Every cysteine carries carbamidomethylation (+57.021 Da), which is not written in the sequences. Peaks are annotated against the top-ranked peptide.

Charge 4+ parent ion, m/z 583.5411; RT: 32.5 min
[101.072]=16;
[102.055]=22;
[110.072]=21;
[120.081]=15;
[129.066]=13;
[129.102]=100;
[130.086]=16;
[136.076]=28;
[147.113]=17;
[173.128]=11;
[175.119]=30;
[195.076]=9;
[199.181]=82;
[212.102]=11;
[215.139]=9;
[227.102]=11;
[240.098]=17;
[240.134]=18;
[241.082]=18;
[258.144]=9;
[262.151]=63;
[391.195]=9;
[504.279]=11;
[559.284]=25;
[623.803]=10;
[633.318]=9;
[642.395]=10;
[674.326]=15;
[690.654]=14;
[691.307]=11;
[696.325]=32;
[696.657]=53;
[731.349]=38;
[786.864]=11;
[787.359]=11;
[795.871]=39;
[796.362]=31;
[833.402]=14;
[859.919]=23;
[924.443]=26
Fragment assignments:
  175.119 y1+ +R
  262.151 y2+ +S
  391.195 y3+ +E
  504.279 y4+ +I
  633.318 y5+ +E
  833.402 y7+ +AE
  559.284 y9++ +QR
  623.803 y10++ +E
  674.326 y11++ +T
  731.349 y12++ +N
  795.871 y13++ +E
  859.919 y14++ +K
  924.443 y15++ +E
  786.864 y13-H2O++
  787.359 y13-NH3++
  199.181 a2+
  240.134 EK-H2O internal
  258.144 EK internal
  101.072 imm. Q
  102.055 imm. E
Peptide call: LIQEEKENTEQRAEEIESR
ID confidence: 0.99
Other possibilities: none
Chemical formula: C95H159N29O39
Calculated mass: 2330.1350 Da
Explained intensity: 52%
Species: Homo sapiens
Precursor neutral mass: 2330.135 Da
Order taken from the database: L1-E4, Q11-R12, A13-E14

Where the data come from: Taxon: Homo sapiens. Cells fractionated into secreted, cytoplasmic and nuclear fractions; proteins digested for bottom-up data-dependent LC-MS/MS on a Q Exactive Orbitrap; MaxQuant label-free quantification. Experimental condition: material: primary fibroblasts; treatment: untreated control; extract: cytoplasmic fraction; method: LC-MS/MS data-dependent, Q Exactive, label-free. The peptides come from proteins digested with trypsin. Tandem mass spectra were obtained by HCD.